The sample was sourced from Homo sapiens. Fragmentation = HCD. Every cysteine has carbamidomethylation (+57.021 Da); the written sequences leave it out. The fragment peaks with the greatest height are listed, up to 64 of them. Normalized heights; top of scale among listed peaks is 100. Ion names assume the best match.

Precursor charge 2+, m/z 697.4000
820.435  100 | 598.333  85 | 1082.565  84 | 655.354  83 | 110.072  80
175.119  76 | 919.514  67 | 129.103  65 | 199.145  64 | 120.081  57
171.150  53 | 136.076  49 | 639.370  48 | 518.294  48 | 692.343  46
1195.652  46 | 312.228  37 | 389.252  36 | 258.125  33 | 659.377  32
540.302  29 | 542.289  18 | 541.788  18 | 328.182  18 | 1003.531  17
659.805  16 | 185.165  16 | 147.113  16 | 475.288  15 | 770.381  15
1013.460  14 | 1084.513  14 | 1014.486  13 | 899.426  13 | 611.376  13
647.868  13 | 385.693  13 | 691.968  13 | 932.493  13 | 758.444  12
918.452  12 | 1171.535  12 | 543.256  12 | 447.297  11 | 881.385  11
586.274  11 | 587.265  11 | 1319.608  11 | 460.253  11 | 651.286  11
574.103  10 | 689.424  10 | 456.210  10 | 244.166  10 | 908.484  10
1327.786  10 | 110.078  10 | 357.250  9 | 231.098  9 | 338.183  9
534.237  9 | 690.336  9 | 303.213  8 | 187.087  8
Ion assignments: immonium Y 136.076, a2 171.150, y1 175.119, b2 199.145, y2 303.213, b3 312.228, a4 447.297, y7 2+ 460.253, b4 475.288, y8 2+ 541.788, y8 2+ 13C 542.289, y9 2+ 598.333, y10 2+ 647.868, y5 692.343, y6 820.435, y7 919.514, y8 1082.565, y9 1195.652
Interpretation: VVLYVKEEMKR
Estimated probability: 99%
Mods: none
Chemical formula: C63H108N16O17S
Monoisotopic mass: 1392.7799 Da
Cleavages seen: 8 of 10
Protein match: eIF5-mimic protein 1 (BZW2, Q9Y6E2)
Protein positions: 275-285
Observed mass: 1392.785 Da
Residues the ladder does not order: E7-M9